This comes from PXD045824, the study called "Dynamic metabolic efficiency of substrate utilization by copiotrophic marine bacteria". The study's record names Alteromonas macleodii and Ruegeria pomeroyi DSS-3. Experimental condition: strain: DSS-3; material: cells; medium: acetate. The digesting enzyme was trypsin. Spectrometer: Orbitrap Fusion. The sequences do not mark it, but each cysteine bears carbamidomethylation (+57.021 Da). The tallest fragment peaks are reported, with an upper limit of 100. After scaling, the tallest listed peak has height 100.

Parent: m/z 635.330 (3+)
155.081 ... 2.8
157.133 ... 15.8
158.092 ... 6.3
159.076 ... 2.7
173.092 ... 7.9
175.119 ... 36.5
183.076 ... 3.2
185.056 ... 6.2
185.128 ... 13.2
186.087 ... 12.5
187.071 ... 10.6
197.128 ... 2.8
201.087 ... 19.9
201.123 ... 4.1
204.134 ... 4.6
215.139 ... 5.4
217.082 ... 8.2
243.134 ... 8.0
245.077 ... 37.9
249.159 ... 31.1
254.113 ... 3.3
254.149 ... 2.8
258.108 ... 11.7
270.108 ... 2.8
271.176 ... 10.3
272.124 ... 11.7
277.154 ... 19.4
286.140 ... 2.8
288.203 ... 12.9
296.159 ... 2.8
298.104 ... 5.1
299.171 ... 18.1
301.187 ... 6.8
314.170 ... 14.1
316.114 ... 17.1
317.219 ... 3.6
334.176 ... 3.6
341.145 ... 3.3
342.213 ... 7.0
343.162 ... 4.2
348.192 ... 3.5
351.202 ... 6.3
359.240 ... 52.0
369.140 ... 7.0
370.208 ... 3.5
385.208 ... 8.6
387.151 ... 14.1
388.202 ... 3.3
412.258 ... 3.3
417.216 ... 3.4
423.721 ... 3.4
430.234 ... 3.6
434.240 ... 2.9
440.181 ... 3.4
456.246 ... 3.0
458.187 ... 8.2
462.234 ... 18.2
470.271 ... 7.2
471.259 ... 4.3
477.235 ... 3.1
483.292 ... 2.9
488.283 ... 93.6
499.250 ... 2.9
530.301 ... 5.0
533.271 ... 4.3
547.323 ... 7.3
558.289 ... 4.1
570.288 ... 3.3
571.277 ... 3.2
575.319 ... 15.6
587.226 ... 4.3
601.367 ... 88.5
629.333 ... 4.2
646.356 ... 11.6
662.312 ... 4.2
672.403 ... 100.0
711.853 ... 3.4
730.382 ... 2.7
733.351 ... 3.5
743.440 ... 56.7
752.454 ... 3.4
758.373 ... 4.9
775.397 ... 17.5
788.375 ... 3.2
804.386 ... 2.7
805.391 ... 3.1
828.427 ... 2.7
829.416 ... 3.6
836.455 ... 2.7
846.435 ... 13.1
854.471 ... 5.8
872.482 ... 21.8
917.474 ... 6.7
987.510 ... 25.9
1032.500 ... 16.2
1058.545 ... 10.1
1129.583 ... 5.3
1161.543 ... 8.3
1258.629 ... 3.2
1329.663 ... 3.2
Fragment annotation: y1 +R at 175.119 | y2 +I at 288.203 | y3 +A at 359.240 | y4 +E at 488.283 | y5 +I at 601.367 | y5++ at 301.187 | y6 +A at 672.403 | y7 +A at 743.440 | y8 +E at 872.482 | y9 +D at 987.510 | y10 +A at 1058.545 | y11 +A at 1129.583 | y12 +E at 1258.629 | y13 +A at 1329.663 | b2 +YL at 277.154 | b3 +G at 334.176 | b4 +Q at 462.234 | b5 +I at 575.319 | b6 +A at 646.356 | b7 +E at 775.397 | b8 +A at 846.435 | b9 +A at 917.474 | b10 +D at 1032.500 | b11 +E at 1161.543 | y1-NH3 at 158.092 | y2-NH3 at 271.176 | y3-NH3 at 342.213 | y4-H2O at 470.271 | y4-NH3 at 471.259 | y8-H2O at 854.471 | b5-NH3 at 558.289 | b7-NH3 at 758.373 | b8-H2O at 828.427 | b8-NH3 at 829.416 | a2 at 249.159 | a4 at 434.240 | a5 at 547.323 | IA-CO internal at 157.133 | AD-CO internal at 159.076 | AE-CO internal at 173.092 | AE-H2O internal at 183.076 | IA internal at 185.128 | GQ internal at 186.087 | AD internal at 187.071 | AE internal at 201.087 | IE-CO internal at 215.139 | DE-CO internal at 217.082 | IE internal at 243.134 | DE internal at 245.077 | AEA-H2O internal at 254.113 | AAD internal at 258.108 | AEA internal at 272.124 | IAE-H2O internal at 296.159 | ADE-H2O internal at 298.104 | LGQ internal at 299.171 | IAE internal at 314.170 | ADE internal at 316.114 | AEAA internal at 343.162 | GQIA internal at 370.208 | IAEA internal at 385.208 | EAAD internal at 387.151 | LGQI internal at 412.258
Suggested sequence: YLGQIAEAADEAAIEAIR (0.99)
PTMs: none | Theoretical neutral mass: 1902.9687 Da | Explained intensity: 88% | Protein match: Phenylalanine--tRNA ligase alpha subunit (pheS, Q5LMG9) | Order not shown by the fragments: Y1-L2